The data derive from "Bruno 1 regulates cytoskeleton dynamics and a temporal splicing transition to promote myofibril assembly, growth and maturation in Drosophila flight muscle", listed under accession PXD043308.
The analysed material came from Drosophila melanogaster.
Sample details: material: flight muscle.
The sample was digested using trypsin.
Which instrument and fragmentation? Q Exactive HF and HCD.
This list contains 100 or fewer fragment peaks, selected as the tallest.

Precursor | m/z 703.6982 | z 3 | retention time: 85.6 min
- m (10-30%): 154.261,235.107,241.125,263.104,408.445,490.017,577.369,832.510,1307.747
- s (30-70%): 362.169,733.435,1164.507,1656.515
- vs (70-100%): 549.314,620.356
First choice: FSGGNLEVMNDLVLAGFLGR [90%]
Intensity explained: 58%
Bond coverage: 6 of 19
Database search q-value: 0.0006
Organism: Drosophila melanogaster
Order not fixed by the main ion series: F1-S2, G3-D11, G16-R20
Interpreted peaks: 549.314 (y5) | 620.356 (y6) | 733.435 (y7) | 832.510 (y8) | 235.107 (b2) | 1164.507 (b11)